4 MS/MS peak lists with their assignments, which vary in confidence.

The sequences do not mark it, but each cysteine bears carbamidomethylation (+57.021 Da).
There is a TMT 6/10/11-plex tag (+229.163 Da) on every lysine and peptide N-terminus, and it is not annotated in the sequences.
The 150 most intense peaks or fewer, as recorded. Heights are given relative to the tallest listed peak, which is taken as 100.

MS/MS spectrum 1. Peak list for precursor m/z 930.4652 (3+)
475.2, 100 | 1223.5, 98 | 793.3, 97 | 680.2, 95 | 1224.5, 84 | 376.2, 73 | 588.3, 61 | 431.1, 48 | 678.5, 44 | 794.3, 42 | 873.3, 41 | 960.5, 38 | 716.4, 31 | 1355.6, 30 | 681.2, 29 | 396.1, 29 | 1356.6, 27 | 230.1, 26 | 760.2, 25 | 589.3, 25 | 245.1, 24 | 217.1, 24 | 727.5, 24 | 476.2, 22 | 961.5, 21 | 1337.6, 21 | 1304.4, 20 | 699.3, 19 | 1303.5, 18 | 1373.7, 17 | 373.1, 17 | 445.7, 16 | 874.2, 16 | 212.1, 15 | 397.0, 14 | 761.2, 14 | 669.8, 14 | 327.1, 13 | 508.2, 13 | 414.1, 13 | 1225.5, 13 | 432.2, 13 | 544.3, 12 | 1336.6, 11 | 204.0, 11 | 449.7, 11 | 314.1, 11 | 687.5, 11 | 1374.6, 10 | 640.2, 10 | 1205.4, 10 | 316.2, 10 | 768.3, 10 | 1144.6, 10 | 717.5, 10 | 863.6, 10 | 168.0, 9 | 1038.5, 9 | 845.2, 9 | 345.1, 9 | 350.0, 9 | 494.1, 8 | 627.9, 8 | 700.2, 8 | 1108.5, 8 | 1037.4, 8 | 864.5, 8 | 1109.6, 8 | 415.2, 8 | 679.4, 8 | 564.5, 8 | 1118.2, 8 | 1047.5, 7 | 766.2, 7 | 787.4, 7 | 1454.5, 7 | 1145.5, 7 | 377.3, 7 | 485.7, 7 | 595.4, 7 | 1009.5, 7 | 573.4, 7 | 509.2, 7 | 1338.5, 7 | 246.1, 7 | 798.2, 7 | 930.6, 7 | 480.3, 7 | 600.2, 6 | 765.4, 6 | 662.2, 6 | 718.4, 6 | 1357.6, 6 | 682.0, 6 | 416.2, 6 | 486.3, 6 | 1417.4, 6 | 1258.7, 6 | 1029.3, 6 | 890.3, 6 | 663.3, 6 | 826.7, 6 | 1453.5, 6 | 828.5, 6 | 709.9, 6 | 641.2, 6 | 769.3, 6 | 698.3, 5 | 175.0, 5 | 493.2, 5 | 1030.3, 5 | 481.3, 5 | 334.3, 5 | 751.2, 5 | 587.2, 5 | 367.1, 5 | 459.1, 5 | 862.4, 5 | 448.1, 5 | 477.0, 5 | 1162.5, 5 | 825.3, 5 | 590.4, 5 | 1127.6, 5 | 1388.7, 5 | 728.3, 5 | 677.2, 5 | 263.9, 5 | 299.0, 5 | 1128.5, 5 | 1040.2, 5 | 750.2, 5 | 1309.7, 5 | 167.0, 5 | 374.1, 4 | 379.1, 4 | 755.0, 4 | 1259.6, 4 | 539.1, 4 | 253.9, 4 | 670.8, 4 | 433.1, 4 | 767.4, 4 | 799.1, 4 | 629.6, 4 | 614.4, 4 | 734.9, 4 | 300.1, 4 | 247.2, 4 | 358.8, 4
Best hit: DYGDLPFADIPNDS(ph)PFQIVK
Confidence: firm, 99%
Competing matches: n/a
PTMs: phosphorylation on S14 | Theoretical neutral mass: 2788.3767 Da | Stretches of unproven order: G3-D4, N12-D13
Annotation: {"345.1": "b1", "376.2": "y1", "377.3": "y1 iso1", "475.2": "y2", "476.2": "y2 iso1", "508.2": "b2", "588.3": "y3", "589.3": "y3 iso1", "662.2": "b4-H2O", "678.5": "y10-H3PO4²⁺", "680.2": "b4", "681.2": "b4 iso1", "716.4": "y4", "727.5": "y10²⁺", "734.9": "y11-H3PO4²⁺", "793.3": "b5", "794.3": "b5 iso1", "863.6": "y5", "890.3": "b6", "960.5": "y6", "961.5": "y6 iso1", "1037.4": "b7", "1108.5": "b8", "1127.6": "y7", "1144.6": "y8-H3PO4", "1145.5": "y8-H3PO4 iso1", "1205.4": "b9-H2O", "1223.5": "b9", "1224.5": "b9 iso1", "1258.7": "y9-H3PO4", "1259.6": "y9-H3PO4 iso1", "1336.6": "b10", "1355.6": "y10-H3PO4", "1356.6": "y9", "1357.6": "y9 iso1"}

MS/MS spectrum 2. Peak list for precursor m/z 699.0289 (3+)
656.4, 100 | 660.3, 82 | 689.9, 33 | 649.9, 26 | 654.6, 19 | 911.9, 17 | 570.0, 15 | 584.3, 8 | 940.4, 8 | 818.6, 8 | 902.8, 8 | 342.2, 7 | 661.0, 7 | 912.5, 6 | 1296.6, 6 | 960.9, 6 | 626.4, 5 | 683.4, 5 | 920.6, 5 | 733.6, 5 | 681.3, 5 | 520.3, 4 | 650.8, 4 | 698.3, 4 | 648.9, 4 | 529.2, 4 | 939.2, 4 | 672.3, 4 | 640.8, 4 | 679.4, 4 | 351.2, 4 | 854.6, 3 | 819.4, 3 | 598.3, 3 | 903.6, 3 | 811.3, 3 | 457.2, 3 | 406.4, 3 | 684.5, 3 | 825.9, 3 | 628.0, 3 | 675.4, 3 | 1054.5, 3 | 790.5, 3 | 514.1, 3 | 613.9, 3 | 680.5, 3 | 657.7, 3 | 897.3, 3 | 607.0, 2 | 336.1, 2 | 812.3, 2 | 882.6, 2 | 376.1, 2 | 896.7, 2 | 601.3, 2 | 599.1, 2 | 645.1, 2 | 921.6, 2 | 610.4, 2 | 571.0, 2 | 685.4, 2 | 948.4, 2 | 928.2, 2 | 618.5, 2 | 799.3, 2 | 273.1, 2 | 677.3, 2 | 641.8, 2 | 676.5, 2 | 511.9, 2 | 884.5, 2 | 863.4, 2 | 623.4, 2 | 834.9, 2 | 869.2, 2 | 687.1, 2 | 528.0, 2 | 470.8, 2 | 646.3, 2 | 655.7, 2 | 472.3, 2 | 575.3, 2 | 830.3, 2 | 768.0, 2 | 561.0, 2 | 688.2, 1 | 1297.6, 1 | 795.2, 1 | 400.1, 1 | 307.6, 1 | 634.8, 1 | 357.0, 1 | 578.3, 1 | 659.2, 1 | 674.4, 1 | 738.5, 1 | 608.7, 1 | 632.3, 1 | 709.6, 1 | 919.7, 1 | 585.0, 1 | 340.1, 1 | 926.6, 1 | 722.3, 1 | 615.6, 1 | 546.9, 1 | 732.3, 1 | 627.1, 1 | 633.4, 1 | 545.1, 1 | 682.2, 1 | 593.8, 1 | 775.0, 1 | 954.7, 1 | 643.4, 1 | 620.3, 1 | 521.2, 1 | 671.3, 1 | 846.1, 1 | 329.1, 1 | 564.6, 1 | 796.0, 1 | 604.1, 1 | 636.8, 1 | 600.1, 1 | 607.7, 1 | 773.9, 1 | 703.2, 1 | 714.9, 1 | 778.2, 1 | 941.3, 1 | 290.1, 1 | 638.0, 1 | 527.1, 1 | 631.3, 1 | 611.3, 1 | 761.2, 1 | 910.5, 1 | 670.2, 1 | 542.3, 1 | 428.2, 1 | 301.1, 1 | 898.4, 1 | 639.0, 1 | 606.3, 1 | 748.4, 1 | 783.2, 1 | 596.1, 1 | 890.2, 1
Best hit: VQIQLENLES(ph)SVRDR
Confidence: fair, 65%
Competing matches: VQIQLENLESS(ph)VRDR, speculative, 35%
Annotation (top candidate): {"351.2": "y6-H3PO4²⁺", "457.2": "b2", "529.2": "y9-H3PO4²⁺", "570.0": "b3 or y9-NH3²⁺", "584.3": "b8²⁺", "648.9": "b9²⁺", "649.9": "y11-H3PO4²⁺", "683.4": "b10-H3PO4²⁺", "854.6": "b13-H3PO4²⁺", "903.6": "b13²⁺", "911.9": "b14-H3PO4²⁺", "940.4": "b6", "941.3": "b6 iso1", "960.9": "b14²⁺", "1054.5": "b7", "1296.6": "b9", "1297.6": "b9 iso1"}

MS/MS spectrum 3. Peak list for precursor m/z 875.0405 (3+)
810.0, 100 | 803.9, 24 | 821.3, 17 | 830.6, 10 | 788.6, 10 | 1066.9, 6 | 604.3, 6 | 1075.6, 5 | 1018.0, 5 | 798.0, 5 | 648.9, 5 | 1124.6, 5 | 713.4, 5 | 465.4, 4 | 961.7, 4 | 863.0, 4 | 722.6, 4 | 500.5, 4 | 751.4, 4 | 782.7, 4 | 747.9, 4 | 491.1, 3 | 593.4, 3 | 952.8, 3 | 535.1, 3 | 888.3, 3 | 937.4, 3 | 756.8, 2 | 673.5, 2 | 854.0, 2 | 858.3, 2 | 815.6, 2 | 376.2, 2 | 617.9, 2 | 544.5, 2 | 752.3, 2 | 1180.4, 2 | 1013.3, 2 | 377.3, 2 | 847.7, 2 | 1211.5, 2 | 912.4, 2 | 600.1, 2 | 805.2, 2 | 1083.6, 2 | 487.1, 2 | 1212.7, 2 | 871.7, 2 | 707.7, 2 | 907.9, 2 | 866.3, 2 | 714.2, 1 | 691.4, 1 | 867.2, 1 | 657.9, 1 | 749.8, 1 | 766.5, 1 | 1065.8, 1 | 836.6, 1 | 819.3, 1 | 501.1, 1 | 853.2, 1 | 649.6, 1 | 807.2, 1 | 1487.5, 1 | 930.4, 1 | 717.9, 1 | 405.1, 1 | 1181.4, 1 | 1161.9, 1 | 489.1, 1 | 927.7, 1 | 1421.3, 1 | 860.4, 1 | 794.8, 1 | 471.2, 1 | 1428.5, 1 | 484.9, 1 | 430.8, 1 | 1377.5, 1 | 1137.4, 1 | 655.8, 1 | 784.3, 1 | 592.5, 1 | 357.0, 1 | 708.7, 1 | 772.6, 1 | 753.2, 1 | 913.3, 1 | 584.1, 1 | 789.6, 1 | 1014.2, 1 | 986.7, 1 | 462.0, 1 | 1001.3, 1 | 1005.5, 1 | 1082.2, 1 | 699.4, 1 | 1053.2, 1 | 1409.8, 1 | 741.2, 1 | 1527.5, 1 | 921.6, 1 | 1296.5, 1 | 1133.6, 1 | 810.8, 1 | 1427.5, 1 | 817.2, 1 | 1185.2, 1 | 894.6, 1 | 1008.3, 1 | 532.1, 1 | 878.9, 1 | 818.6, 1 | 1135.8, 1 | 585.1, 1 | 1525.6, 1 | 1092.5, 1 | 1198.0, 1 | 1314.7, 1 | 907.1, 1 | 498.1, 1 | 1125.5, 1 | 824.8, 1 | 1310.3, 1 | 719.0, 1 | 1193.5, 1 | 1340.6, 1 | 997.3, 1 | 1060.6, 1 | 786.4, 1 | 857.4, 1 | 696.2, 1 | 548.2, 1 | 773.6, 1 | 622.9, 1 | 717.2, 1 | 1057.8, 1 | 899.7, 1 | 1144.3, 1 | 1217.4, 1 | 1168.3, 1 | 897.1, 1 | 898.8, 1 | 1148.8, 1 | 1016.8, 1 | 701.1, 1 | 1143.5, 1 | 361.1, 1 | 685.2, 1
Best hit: ATSSHFS(ph)ASEES(ph)M(ox)DFLDK
Confidence: good, 90%
Competing matches: n/a
PTMs: phosphorylation on S7, phosphorylation on S12 and oxidation on M13 | Theoretical neutral mass: 2622.1004 Da | Stretches of unproven order: A1-H5, F6-S9, E10-D14
Annotation: {"465.4": "b7-H3PO4²⁺", "491.1": "y2", "593.4": "b9²⁺", "604.3": "y3", "648.9": "b10-H2O²⁺", "673.5": "b11-H3PO4²⁺", "713.4": "b5", "714.2": "b5 iso1", "751.4": "y4", "752.3": "y4 iso1", "756.8": "b12-H3PO4²⁺", "830.6": "b13-H3PO4²⁺", "888.3": "b14-H3PO4²⁺", "961.7": "b15-H3PO4²⁺", "1018.0": "b16-H3PO4²⁺", "1066.9": "b16²⁺", "1075.6": "b17-H3PO4²⁺", "1124.6": "b17²⁺"}

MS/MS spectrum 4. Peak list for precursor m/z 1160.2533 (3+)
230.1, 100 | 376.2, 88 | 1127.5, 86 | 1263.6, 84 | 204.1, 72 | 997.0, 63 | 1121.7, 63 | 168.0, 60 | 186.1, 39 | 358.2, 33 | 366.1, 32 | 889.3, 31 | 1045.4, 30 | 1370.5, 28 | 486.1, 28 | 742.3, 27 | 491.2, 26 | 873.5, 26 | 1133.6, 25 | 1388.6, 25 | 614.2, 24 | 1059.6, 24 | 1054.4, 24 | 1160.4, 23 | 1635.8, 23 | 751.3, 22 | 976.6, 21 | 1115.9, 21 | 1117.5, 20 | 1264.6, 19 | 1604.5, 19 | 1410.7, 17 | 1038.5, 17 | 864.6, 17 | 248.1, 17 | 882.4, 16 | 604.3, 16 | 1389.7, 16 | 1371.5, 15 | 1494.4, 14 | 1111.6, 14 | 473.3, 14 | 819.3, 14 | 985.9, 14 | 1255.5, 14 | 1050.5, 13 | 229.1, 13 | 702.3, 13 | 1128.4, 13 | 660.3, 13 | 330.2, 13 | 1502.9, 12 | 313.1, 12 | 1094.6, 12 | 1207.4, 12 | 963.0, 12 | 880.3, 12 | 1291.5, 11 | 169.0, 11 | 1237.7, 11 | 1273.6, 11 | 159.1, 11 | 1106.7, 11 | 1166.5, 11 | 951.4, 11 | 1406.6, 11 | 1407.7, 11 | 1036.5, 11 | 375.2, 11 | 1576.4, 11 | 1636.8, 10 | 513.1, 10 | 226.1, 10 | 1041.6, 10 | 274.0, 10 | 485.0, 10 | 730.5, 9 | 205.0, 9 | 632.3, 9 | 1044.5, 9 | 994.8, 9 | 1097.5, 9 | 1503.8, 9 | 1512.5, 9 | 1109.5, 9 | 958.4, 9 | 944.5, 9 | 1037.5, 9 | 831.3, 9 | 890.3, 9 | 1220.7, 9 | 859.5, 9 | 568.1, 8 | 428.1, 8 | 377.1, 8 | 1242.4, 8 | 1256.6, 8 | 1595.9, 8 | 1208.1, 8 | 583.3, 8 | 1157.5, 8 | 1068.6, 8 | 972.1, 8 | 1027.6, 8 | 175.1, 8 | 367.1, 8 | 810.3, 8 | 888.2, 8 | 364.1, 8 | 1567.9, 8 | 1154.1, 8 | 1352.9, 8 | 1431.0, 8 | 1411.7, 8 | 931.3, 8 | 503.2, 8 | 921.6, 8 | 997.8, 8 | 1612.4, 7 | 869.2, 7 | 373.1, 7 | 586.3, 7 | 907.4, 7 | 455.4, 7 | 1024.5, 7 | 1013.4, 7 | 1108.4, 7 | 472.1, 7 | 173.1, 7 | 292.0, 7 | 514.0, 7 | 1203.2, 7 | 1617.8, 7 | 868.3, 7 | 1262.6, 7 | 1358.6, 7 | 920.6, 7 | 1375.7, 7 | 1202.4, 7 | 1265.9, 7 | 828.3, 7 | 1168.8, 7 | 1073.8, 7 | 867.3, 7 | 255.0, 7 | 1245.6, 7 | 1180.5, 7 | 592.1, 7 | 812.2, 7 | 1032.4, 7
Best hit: QQQQFSS(ph)LDDKPQFPGASAEFIDK
Confidence: fair, 80%
Competing matches: QQQQFS(ph)SLDDKPQFPGASAEFIDK, speculative, 15%
Annotation (top candidate): {"330.2": "a1", "358.2": "b1", "376.2": "y1", "377.1": "y1 iso1", "486.1": "b2", "491.2": "y2", "604.3": "y3", "614.2": "b3", "632.3": "y10²⁺", "742.3": "b4", "751.3": "y4", "873.5": "b11-H3PO4²⁺", "889.3": "b5", "890.3": "b5 iso1", "951.4": "y6", "958.4": "b6-H2O", "985.9": "b13-H3PO4²⁺", "997.0": "y14²⁺", "1038.5": "y7", "1045.4": "b7-H3PO4", "1054.4": "y15²⁺", "1059.6": "b14-H3PO4²⁺", "1109.5": "y8", "1127.5": "prec-H3PO4³⁺", "1157.5": "b15²⁺", "1166.5": "y9", "1168.8": "y17²⁺", "1203.2": "y18-H3PO4²⁺", "1245.6": "y10-H2O", "1255.5": "b18-H2O²⁺", "1263.6": "y10", "1273.6": "b9-H3PO4", "1388.6": "b10-H3PO4", "1389.7": "b10-H3PO4 iso1", "1410.7": "y11", "1411.7": "y11 iso1", "1617.8": "y13-H2O", "1635.8": "y13", "1636.8": "y13 iso1"}

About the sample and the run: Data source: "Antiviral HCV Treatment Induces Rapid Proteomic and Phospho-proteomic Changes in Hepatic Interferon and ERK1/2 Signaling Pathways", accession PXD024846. Derived from Homo sapiens. Measured on Orbitrap Fusion. Fragments were measured at unit resolution, so match them within 0.5 m/z.